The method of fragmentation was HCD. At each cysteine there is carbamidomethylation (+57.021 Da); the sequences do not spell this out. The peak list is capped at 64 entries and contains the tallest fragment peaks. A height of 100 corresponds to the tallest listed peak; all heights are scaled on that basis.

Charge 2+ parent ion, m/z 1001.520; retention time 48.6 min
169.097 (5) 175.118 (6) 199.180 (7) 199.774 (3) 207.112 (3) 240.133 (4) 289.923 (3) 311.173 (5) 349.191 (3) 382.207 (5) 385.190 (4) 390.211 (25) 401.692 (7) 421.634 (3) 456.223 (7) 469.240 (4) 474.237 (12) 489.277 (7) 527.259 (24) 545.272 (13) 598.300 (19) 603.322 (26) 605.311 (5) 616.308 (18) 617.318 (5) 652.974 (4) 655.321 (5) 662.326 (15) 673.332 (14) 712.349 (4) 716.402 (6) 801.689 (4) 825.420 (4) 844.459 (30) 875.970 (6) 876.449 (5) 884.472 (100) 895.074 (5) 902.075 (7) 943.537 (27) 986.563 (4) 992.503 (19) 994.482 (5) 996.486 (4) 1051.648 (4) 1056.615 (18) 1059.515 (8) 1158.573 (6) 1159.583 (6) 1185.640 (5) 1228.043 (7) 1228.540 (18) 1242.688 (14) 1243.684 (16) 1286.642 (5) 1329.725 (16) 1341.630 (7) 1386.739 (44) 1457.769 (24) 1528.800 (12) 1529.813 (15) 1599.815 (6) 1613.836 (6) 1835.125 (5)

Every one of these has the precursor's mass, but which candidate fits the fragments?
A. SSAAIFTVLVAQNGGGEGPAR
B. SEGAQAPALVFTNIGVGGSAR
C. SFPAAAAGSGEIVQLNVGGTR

C, sequence SFPAAAAGSGEIVQLNVGGTR.

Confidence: almost certain, 99%
Interpreted peaks: [(175.118, "y1"), (390.211, "y4"), (489.277, "y5"), (603.322, "y6"), (716.402, "y7"), (844.459, "y8"), (943.537, "y9"), (1056.615, "y10"), (1185.640, "y11"), (1242.688, "y12"), (1329.725, "y13"), (1386.739, "y14"), (1457.769, "y15"), (1528.800, "y16"), (1599.815, "y17"), (884.472, "y19++"), (474.237, "b5"), (545.272, "b6"), (616.308, "b7"), (673.332, "b8"), (1059.515, "b12"), (1158.573, "b13"), (1286.642, "b14"), (875.970, "y19-NH3++"), (385.190, "b4-H2O"), (456.223, "b5-H2O"), (527.259, "b6-H2O"), (598.300, "b7-H2O"), (655.321, "b8-H2O"), (207.112, "a2"), (992.503, "prec-H2O++"), (169.097, "internal PA"), (240.133, "internal PAA"), (311.173, "internal PAAA"), (382.207, "internal PAAAA"), (1159.583, "b13 isotope"), (1243.684, "y12 isotope"), (1529.813, "y16 isotope")]